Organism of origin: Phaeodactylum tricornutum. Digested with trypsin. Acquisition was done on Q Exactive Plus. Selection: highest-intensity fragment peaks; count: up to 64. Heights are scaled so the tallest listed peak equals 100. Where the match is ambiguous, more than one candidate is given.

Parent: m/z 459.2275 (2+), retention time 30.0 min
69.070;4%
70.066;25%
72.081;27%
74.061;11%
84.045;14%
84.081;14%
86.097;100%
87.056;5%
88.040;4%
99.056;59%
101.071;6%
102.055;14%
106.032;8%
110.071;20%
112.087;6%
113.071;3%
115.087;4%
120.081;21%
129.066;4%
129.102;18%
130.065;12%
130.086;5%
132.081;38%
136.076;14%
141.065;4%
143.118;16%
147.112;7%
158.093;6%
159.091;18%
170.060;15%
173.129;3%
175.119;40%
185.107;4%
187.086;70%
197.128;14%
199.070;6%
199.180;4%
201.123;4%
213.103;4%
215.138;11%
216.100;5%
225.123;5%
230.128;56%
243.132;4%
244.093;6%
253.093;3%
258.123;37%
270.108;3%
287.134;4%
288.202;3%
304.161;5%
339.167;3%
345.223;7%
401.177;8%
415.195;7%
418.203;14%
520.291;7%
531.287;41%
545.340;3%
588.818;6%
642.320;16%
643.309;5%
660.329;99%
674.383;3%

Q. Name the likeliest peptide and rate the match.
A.
1) AWELNER - high

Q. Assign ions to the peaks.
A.
84.045 Imm-E-H2O
86.097 Imm-L/I
87.056 Imm-N
102.055 Imm-E
112.087 Imm-R-NH3
158.093 y1-NH3
159.091 Imm-W
175.119 y1
215.138 internal EL-CO
216.100 internal NE-CO
225.123 internal EL-H2O
230.128 a2
243.132 internal EL
244.093 internal NE
258.123 b2
287.134 y2-NH3
304.161 y2
401.177 y3-NH3
415.195 y6-NH3 2+
418.203 y3
531.287 y4
642.320 y5-H2O
643.309 y5-NH3
660.329 y5